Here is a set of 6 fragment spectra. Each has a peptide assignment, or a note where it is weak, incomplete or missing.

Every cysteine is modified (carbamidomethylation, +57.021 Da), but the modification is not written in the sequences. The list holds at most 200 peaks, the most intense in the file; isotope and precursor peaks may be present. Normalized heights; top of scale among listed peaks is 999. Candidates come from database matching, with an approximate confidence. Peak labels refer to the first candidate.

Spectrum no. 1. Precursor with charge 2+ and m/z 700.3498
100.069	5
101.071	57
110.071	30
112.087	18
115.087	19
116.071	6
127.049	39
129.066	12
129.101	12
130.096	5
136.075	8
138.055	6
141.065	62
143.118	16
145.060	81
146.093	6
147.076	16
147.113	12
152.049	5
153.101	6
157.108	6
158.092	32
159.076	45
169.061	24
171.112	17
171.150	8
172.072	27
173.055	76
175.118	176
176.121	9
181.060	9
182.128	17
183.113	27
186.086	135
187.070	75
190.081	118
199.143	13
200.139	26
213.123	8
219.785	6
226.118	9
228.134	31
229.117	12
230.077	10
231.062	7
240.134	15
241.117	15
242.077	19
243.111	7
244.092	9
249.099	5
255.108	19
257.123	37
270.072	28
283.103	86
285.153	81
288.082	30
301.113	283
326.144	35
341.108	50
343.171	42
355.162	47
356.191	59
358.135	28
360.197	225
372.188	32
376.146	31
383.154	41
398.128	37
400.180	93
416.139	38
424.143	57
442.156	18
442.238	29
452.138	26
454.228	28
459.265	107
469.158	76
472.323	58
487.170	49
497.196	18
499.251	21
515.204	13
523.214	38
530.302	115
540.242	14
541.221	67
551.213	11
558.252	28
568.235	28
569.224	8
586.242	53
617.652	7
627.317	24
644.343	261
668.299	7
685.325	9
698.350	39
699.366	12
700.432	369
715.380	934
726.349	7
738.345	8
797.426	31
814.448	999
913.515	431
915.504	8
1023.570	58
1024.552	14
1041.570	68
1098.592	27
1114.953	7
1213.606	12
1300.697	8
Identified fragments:
- y1 +R, 175.118
- y3 +GQ, 360.197
- y4 +V, 459.265
- y5 +A, 530.302
- y6 +N, 644.343
- y7 +A, 715.380
- y8 +V, 814.448
- y9 +V, 913.515
- y10 +Q, 1041.570
- y11 +G, 1098.592
- b2 +AD, 187.070
- b5 +N[+0.9840]GQ, 487.170
- b6 +V, 586.242
- y1-H2O, 157.108
- y1-NH3, 158.092
- y3-NH3, 343.171
- y4-NH3, 442.238
- y6-NH3, 627.317
- y7-NH3, 698.350
- y8-NH3, 797.426
- y10-NH3, 1024.552
- b2-H2O, 169.061
- b4-H2O, 341.108
- b6-H2O, 568.235
- b6-NH3, 569.224
- b8-H2O, 738.345
- a2, 159.076
- a6, 558.252
- int. VA-CO, 143.118
- int. N[+0.9840]G-CO, 145.060
- int. VA, 171.112
- int. VV-CO, 171.150
- int. N[+0.9840]G, 173.055
- int. GQ, 186.086
- int. VV, 199.143
- int. QV-CO, 200.139
- int. QV, 228.134
- int. DN[+0.9840], 231.062
- int. ANA, 257.123
- int. GQV, 285.153
- int. DN[+0.9840]G, 288.082
- int. N[+0.9840]GQ, 301.113
- int. VANA, 356.191
- int. N[+0.9840]GQV, 400.180
- int. DN[+0.9840]GQ, 416.139
- imm. Q, 101.071
- imm. R-NH3, 112.087
- y1 isotope, 176.121
Best match: ADN[+0.9840]GQVVANAVGQR, probability 0.65; or ADNGQ[+0.9840]VVANAVGQR, probability 0.10
Too few site-determining ions to place the modification firmly.

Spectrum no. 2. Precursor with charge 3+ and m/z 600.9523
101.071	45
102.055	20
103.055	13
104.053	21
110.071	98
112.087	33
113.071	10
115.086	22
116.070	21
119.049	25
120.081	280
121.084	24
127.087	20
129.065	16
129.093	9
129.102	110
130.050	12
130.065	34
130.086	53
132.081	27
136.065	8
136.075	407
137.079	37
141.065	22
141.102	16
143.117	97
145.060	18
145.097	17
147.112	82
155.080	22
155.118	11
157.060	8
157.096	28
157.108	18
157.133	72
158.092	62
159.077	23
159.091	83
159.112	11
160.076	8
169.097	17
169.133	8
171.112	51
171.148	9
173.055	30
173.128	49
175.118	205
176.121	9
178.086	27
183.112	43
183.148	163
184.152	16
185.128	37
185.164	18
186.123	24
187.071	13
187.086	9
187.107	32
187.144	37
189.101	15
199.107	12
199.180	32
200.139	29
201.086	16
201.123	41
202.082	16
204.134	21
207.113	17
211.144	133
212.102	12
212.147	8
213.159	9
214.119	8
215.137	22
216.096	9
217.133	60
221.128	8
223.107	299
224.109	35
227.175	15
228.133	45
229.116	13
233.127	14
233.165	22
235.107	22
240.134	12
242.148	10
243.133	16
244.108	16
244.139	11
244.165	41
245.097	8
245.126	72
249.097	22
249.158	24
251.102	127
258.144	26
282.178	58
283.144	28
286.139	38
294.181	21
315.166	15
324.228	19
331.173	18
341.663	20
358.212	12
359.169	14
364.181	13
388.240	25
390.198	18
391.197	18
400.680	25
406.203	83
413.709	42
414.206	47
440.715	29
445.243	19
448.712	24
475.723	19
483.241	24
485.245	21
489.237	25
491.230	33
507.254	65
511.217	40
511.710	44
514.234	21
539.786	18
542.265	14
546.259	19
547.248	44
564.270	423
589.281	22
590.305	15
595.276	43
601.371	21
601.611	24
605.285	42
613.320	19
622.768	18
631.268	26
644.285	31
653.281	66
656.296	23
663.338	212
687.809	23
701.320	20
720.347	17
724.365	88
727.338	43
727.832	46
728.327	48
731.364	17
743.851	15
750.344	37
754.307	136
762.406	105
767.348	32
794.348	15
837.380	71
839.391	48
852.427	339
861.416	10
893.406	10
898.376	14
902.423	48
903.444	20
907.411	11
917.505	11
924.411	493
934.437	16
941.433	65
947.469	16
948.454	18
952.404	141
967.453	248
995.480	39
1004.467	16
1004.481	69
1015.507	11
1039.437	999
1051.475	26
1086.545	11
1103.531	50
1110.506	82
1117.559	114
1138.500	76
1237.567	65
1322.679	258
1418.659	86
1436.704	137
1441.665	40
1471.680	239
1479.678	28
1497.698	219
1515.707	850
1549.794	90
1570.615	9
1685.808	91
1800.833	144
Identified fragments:
- y1 +R, 175.118
- y4 +GSS, 406.203
- y5 +T, 507.254
- y6 +G, 564.270
- y7 +V, 663.338
- y8 +V, 762.406
- y13^2+, 653.281
- y14 +L, 1418.659
- y15 +P, 1515.707
- y17 +GI, 1685.808
- b2 +DG, 173.055
- b3 +I, 286.139
- b10, 1039.437
- b11 +V, 1138.500
- b12 +V, 1237.567
- y1-H2O, 157.108
- y1-NH3, 158.092
- y2-H2O, 244.139
- y2-NH3, 245.126
- y3-H2O, 331.173
- y5-H2O, 489.237
- y6-H2O, 546.259
- y6-NH3, 547.248
- y13-H2O^2+, 644.285
- y14-NH3^2+, 701.320
- y15-H2O, 1497.698
- a2, 145.060
- a3, 258.144
- a11, 1110.506
- parent-NH3^3+, 595.276
- parent, 1800.833
- int. VG-CO, 129.102
- int. GT-H2O, 141.065
- int. GI-CO, 143.117
- int. VG, 157.096
- int. LA-CO, 157.133
- int. GT, 159.077
- int. GI, 171.112
- int. IP-CO, 183.148
- int. LA, 185.128
- int. AY-CO, 207.113
- int. IP, 211.144
- int. GTG, 216.096
- int. AY, 235.107
- int. PLA, 282.178
- int. VGTG, 315.166
- int. IPL, 324.228
- int. AYVG, 391.197
- int. PLAY, 445.243
- imm. R-NH3, 112.087
- imm. Y, 136.075
- imm. Y isotope, 137.079
- y1 isotope, 176.121
- int. IP-CO isotope, 184.152
- int. IP isotope, 212.147
Best match: DGIPLAYVGDVVGTGSSR plus a calcium ion in place of two protons (+37.947 Da), site not determined, probability 0.90

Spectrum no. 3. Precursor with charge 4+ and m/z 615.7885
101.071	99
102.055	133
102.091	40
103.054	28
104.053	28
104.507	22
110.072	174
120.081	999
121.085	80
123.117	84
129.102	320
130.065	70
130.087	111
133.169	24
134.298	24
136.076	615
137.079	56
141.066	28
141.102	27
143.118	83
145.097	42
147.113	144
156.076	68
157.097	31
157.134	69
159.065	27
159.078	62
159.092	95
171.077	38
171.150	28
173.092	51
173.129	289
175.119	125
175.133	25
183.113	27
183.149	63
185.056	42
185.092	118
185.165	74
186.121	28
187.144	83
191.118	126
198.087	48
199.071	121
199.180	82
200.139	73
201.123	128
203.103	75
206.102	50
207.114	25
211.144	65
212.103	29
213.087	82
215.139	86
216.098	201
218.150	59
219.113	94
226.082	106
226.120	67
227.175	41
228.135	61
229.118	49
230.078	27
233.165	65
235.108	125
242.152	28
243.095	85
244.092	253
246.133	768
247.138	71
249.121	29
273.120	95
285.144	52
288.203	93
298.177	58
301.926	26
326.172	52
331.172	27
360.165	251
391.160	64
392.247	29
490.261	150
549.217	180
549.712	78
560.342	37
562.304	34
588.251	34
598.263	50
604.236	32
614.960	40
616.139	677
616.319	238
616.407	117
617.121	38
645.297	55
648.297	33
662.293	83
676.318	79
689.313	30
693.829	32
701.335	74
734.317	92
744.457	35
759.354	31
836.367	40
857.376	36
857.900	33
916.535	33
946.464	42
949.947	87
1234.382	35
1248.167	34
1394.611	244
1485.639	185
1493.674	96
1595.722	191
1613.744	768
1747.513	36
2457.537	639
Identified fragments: no assignments
Best match: unassigned

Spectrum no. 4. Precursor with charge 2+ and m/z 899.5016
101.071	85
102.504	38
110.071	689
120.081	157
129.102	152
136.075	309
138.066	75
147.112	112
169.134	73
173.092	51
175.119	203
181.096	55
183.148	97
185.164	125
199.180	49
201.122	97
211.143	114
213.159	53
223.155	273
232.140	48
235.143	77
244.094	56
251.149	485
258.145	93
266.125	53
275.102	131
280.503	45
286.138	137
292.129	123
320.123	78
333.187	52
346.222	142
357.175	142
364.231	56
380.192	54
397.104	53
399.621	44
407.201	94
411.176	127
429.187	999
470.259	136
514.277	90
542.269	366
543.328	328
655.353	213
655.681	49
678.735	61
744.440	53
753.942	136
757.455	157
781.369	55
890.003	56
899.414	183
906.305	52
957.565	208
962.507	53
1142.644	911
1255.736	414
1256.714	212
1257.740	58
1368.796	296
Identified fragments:
- y1 +R, 175.119
- y2 +G, 232.140
- y3 +T, 333.187
- y5 +PI, 543.328
- y7 +TL, 757.455
- y9 +TV, 957.565
- y11 +GQ, 1142.644
- y12 +I, 1255.736
- b2 +YQ, 292.129
- b3 +H, 429.187
- b4 +L, 542.269
- b5 +I, 655.353
- y14-H2O^2+, 744.440
- b2-NH3, 275.102
- b3-H2O, 411.176
- a4, 514.277
- parent-H2O^2+, 890.003
- int. LP-CO, 183.148
- int. TV, 201.122
- int. LP, 211.143
- int. HL-CO, 223.155
- int. HL, 251.149
- int. QH, 266.125
- int. HLI, 364.231
- imm. Q, 101.071
- imm. H, 110.071
- imm. Y, 136.075
Best match: YQHLIGQTVTLPITGR as its M+1 isotope, probability 0.99

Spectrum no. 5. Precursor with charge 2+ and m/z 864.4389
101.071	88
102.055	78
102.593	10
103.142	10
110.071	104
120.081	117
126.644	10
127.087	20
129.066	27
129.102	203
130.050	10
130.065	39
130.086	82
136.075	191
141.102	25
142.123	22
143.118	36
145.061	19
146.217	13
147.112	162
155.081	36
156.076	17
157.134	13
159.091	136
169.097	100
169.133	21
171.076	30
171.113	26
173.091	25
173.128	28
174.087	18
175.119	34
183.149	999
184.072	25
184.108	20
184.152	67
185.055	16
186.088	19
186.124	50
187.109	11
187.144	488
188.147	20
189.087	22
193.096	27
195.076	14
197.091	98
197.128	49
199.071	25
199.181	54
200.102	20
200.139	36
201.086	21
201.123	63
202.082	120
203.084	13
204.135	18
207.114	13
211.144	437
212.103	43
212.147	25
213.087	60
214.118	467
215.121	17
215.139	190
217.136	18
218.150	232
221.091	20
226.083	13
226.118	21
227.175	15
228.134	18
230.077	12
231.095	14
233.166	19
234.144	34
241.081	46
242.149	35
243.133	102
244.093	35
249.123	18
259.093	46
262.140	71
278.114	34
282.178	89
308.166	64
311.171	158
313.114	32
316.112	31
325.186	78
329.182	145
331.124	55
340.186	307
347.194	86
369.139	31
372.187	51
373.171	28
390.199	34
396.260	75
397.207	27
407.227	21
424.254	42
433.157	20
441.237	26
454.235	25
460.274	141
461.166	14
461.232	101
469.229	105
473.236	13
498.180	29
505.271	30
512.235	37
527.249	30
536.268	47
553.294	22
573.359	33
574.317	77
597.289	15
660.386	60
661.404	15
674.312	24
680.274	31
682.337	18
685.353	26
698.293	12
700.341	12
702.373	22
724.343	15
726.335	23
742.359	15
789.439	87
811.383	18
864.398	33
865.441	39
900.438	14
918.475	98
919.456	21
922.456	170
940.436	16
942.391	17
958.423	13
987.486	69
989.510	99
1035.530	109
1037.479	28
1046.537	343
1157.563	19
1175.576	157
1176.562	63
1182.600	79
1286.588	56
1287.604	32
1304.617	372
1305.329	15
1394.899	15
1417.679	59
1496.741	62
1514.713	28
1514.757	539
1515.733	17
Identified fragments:
- y1 +K, 147.112
- y2 +D, 262.140
- y3 +Q, 390.199
- y4 +A, 461.232
- y5 +L, 574.317
- y6 +Q, 702.373
- y8 +GY, 922.456
- y9 +L, 1035.530
- y10 +F, 1182.600
- b2 +TI, 215.139
- b3 +N, 329.182
- y1-H2O, 129.102
- y1-NH3, 130.086
- y3-H2O, 372.187
- y3-NH3, 373.171
- y6-NH3, 685.353
- b2-H2O, 197.128
- b3-H2O, 311.171
- b5-H2O, 527.249
- b6-H2O, 674.312
- a2, 187.144
- int. NSE-H2O, 313.114
- int. NSE, 331.124
- imm. Q, 101.071
- imm. E, 102.055
- imm. F, 120.081
- imm. Y, 136.075
- a2 isotope, 188.147
Best match: TINSEFLGYQLAQDK as its M+1 isotope, probability 0.99

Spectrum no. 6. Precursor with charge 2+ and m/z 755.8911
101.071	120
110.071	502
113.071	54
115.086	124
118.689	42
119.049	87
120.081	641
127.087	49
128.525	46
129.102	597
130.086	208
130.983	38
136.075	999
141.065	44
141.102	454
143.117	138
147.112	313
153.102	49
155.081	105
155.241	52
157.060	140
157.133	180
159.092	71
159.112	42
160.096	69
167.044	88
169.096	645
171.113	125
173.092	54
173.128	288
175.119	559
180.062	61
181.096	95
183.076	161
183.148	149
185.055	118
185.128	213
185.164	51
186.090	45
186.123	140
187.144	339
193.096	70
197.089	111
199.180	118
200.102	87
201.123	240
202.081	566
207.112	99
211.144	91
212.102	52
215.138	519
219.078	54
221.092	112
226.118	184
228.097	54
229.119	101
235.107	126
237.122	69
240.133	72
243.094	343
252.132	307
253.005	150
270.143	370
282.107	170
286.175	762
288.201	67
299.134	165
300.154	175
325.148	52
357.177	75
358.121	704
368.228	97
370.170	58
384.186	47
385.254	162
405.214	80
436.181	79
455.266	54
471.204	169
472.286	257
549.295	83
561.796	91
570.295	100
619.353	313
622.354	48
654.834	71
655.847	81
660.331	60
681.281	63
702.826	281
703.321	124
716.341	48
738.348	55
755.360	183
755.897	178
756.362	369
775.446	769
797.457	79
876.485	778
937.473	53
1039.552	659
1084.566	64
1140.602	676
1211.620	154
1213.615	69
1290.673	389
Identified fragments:
- y1 +R, 175.119
- y2 +I, 288.201
- y3 +P, 385.254
- y4 +S, 472.286
- y5 +F, 619.353
- y7 +GV, 775.446
- y8 +T, 876.485
- y9 +Y, 1039.552
- y10 +T, 1140.602
- b2 +SN, 202.081
- b3 +P, 299.134
- b4 +A, 370.170
- y3-NH3, 368.228
- y10-H2O^2+, 561.796
- y12-H2O, 1290.673
- b2-NH3, 185.055
- b3-NH3, 282.107
- int. PAT-H2O, 252.132
- int. PAT, 270.143
- int. NPAT, 384.186
- int. TGVF, 405.214
- imm. F, 120.081
- imm. Y, 136.075
Best match: SNPATYTGVFSPIR as its M+1 isotope, probability 0.99

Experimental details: The peptides result from digestion with trypsin. MS instrument: Q Exactive. Charge deconvolution was applied to those fragments whose charge was readable.